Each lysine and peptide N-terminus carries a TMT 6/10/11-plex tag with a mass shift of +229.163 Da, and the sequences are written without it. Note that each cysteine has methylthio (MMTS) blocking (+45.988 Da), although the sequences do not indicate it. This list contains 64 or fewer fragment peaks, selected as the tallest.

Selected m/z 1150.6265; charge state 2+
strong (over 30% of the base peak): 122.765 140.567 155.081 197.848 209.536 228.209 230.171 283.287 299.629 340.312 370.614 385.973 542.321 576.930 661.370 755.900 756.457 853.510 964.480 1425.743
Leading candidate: TQTTTMATGPEVPPPWK
How sure: 90%
Mods: only the fixed ones
Elemental formula: C98[13C]8H168N22[15N]2O30S
Monoisotopic mass: 2299.2288 Da
Precursor mass error: +4.2 ppm
Intensity explained: 39%
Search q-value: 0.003
Neutral mass: 2299.238 Da
Residues the ladder does not order: T1-T4, T5-A7, T8-V12, P14-K17
Peak annotations:
  756.457 y4
  853.510 y5
  661.370 b4
  964.480 b7
  542.321 b3-H2O
  230.171 cleaved tag

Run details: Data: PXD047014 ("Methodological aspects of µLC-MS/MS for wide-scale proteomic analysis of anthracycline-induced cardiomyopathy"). This one is from Oryctolagus cuniculus. Recorded for this sample: strain: New Zealand White; material: left ventricular myocardium; tmt channels: daunorubicin-treated and saline control, 3 animals each. The proteins underwent trypsin digestion. Peptides were fragmented with HCD and the spectra were recorded on Q Exactive.